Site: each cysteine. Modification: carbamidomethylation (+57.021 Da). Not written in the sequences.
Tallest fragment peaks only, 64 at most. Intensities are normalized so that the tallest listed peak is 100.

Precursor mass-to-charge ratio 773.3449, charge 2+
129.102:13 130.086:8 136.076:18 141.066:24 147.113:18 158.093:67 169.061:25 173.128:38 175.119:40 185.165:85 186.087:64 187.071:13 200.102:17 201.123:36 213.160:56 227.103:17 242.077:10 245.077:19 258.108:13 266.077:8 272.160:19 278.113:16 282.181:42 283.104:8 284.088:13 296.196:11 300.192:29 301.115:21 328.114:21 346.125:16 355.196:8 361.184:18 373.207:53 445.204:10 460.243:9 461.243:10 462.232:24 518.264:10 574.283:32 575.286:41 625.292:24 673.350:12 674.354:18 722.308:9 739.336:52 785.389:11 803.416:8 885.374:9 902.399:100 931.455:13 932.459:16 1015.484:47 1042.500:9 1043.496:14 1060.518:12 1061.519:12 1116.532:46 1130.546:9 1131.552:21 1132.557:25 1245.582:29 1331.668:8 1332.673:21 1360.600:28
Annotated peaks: 175.119 (y1); 361.184 (y3); 462.232 (y4); 625.292 (y5); 739.336 (y6); 902.399 (y7); 1015.484 (y8); 1116.532 (y9); 1245.582 (y10); 1360.600 (y11); 186.087 (b2); 301.115 (b3); 445.204 (y4-NH3); 722.308 (y6-NH3); 885.374 (y7-NH3); 169.061 (b2-NH3); 283.104 (b3-H2O); 284.088 (b3-NH3); 158.093 (a2); 187.071 (int(AD)); 245.077 (int(DE)); 278.113 (int(YN)); 328.114 (int(DET-H2O)); 346.125 (int(DET)); 136.076 (imm. Y)
Best candidate: NADETLYNYTGER [high]
Modified residues: none; Calculated monoisotopic mass: 1544.6743 Da; Error: +0.6 ppm; Matched intensity: 47%; Bonds covered: 10 of 12; Protein match: Methyl-accepting chemotaxis protein DmcA (dmcA, F7IV85); Species: Treponema denticola; Observed mass: 1544.675 Da

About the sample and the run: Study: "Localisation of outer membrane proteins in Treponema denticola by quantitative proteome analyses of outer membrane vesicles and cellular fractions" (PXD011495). Origin (species): Treponema denticola ATCC 35405. SDS-PAGE for 6 min, in-gel trypsin digestion, Orbitrap (Q Exactive) LC-MS/MS, label-free quantification with MaxQuant. Conditions of this sample: strain: ATCC 35405. Protease: trypsin. Analysis was carried out on Q Exactive.